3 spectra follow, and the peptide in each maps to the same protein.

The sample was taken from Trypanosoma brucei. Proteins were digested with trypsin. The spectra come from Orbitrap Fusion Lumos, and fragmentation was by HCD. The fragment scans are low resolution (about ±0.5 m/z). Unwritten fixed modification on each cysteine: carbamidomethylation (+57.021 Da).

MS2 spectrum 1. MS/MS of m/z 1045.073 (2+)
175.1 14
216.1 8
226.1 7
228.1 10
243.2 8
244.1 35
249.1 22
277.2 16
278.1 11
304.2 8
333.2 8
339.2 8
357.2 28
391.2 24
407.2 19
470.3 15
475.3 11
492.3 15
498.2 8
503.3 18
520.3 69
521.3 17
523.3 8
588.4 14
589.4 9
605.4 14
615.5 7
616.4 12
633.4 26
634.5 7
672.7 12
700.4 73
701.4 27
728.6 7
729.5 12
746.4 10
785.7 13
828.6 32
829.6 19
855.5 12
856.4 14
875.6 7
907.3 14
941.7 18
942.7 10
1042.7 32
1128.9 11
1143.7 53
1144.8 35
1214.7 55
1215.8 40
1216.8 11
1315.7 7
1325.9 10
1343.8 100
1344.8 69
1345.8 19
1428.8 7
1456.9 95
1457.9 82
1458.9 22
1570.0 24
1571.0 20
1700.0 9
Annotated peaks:
175.1  y(1) +R
304.2  y(2) +E
700.4  y(5) +PWL
828.6  y(6) +K
941.7  y(7) +I
1042.7  y(8) +T
1143.7  y(9) +T
1214.7  y(10) +A
1343.8  y(11) +E
672.7  y(11)²⁺
1456.9  y(12) +I
1570.0  y(13) +I
785.7  y(13)²⁺
907.3  y(15)²⁺ +NE
277.2  b(2) +LY
391.2  b(3) +N
520.3  b(4) +E
633.4  b(5) +I
746.4  b(6) +I
875.6  b(7) +E
1325.9  y(11)-H2O
503.3  b(4)-NH3
615.5  b(5)-H2O
616.4  b(5)-NH3
728.6  b(6)-H2O
729.5  b(6)-NH3
249.1  a(2)
492.3  a(4)
605.4  a(5)
521.3  b(4)+i
634.5  b(5)+i
701.4  y(5)+i
829.6  y(6)+i
942.7  y(7)+i
1144.8  y(9)+i
1215.8  y(10)+i
1344.8  y(11)+i
1457.9  y(12)+i
1571.0  y(13)+i
First choice: LYNEIIEATTIKPWLER
Est. probability: 99%

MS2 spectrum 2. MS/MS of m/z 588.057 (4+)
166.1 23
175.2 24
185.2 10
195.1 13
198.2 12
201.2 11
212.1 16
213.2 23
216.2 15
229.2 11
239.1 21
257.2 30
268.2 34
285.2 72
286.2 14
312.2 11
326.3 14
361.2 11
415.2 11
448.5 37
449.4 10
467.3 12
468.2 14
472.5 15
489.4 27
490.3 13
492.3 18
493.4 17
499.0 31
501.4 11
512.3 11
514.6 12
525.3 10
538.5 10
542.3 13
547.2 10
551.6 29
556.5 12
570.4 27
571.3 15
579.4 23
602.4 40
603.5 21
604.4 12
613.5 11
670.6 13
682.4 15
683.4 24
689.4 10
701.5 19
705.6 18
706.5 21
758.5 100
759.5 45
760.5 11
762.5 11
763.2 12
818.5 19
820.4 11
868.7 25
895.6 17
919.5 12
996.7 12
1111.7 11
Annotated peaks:
175.2  y(1) +R
361.2  y(3) +SV
489.4  y(4) +Q
602.4  y(5) +L
701.5  y(6) +V
758.5  y(7) +G
895.6  y(8) +H
448.5  y(8)²⁺
996.7  y(9) +T
499.0  y(9)²⁺
1111.7  y(10) +D
556.5  y(10)²⁺
670.6  y(12)²⁺ +DL
762.5  y(14)²⁺ +LA
868.7  y(16)²⁺ +PD
285.2  b(2) +FH
468.2  b(5)-H2O
257.2  a(2)
759.5  y(7)+i
First choice: FHGGSKPDLADLDTHGVLQSVR
Est. probability: 99%

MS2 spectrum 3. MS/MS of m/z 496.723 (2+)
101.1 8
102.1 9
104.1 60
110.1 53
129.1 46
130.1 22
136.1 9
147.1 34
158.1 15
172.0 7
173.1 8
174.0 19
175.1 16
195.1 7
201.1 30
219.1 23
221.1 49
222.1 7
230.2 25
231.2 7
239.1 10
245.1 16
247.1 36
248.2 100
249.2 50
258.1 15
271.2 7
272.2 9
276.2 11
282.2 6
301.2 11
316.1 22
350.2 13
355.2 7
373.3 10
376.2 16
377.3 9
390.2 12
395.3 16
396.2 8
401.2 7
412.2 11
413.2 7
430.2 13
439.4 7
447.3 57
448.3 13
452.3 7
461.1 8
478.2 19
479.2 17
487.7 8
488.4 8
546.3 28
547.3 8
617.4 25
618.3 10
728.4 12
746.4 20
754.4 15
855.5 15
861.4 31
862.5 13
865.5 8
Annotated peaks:
147.1  y(1) +K
276.2  y(2) +E
390.2  y(3) +N
447.3  y(4) +G
546.3  y(5) +V
617.4  y(6) +A
746.4  y(7) +E
861.4  y(8) +D
247.1  b(2) +MD
376.2  b(3) +E
129.1  y(1)-H2O
728.4  y(7)-H2O
219.1  a(2)
487.7  precursor-H2O²⁺
448.3  y(4)+i
547.3  y(5)+i
618.3  y(6)+i
862.5  y(8)+i
First choice: MDEAVGNEK
Est. probability: 99%

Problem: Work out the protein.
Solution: Glutathione-S-transferase/glutaredoxin, putative (Tb07.28B13.560, Q57WG5).

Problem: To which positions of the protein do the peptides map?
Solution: FHGGSKPDLADLDTHGVLQSVR (258-279), LYNEIIEATTIKPWLER (283-299), MDEAVGNEK (300-308).

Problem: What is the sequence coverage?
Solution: Coverage 15% (48/312 residues).